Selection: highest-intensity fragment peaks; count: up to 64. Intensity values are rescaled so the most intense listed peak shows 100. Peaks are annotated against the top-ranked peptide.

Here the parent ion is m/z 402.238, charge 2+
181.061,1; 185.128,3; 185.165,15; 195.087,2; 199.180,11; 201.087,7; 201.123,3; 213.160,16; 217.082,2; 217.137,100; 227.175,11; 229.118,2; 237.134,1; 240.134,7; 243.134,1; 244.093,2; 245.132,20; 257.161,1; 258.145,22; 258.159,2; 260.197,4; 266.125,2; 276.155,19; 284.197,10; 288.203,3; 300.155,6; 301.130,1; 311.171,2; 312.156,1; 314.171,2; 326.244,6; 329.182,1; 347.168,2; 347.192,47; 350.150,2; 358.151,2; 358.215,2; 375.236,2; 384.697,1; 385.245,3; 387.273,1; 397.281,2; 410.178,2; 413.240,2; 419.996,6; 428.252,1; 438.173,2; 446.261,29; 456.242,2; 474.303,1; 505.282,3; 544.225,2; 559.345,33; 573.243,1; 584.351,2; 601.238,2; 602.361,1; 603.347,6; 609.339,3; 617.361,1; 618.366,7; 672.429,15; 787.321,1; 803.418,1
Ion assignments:
- y2, 276.155
- y3, 347.192
- y4, 446.261
- y5, 559.345
- y6, 672.429
- b2, 245.132
- b3, 358.215
- y2-H2O, 258.145
- y3-H2O, 329.182
- y4-H2O, 428.252
- a2, 217.137
- internal-IV-CO, 185.165
- internal-LI-CO, 199.180
- internal-AE, 201.087
- internal-IV, 213.160
- internal-LI, 227.175
- internal-IVA, 284.197
- internal-VAE, 300.155
- internal-LIV, 326.244
- internal-LIVA, 397.281
- internal-IVAE, 413.240
Candidate sequences:
  MLIVAEK 99%
Mods: none | Molecular formula: C36H66N8O10S | Calculated monoisotopic mass: 802.4623 Da | Matched intensity: 79% | Backbone bonds with an ion: 5 of 6 | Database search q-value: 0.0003 | Taxon: Chlorobaculum tepidum | Precursor neutral mass: 802.461 Da

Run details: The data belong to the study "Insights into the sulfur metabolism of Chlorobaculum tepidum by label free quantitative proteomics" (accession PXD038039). The sample material stems from Chlorobaculum tepidum TLS. Proteins were cut into peptides with trypsin. The technique used to fragment the peptides was HCD.